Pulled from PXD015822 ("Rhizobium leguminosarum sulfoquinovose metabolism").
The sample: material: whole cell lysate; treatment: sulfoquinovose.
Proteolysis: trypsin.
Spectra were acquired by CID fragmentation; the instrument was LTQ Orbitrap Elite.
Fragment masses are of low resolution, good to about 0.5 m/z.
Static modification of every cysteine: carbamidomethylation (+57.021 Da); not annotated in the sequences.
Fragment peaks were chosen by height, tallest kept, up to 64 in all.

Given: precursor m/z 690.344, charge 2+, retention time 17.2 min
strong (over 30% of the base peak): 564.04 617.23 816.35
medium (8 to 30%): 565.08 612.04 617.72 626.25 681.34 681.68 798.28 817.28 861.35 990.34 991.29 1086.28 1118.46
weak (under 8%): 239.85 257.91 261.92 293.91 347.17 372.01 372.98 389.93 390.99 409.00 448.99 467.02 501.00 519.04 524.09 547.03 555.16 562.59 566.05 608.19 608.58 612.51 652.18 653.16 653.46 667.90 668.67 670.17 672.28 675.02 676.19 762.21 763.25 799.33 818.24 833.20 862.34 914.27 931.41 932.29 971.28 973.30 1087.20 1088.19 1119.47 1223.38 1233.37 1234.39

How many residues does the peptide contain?
A total of 11 residues.

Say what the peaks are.
* 261.92 = y2
* 816.35 = y7
* 931.41 = y8
* 612.04 = y10^2+
* 448.99 = b3
* 564.04 = b4
* 762.21 = b6
* 861.35 = b7
* 990.34 = b8
* 1118.46 = b9
* 1233.37 = b10
* 617.23 = b10^2+
* 798.28 = y7-H2O
* 914.27 = y8-NH3
* 547.03 = b4-NH3
* 973.30 = b8-NH3
* 681.34 = parent-H2O^2+
* 565.08 = b4 isotope
* 763.25 = b6 isotope
* 817.28 = y7 isotope
* 862.34 = b7 isotope
* 991.29 = b8 isotope
* 1119.47 = b9 isotope

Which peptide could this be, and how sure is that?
{"RYEDPTVEKDK": "firm"}

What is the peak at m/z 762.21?
That peak, m/z 762.21, is b6: the first 6 residues (RYEDPT), charge 1+.

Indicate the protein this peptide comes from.
Chaperone protein DnaK (dnaK, O33528, Rhizobium leguminosarum), residues 76 to 86 (not unique: other genes encoding it, 1).

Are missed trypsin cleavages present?
n = 2; after R1 and K9.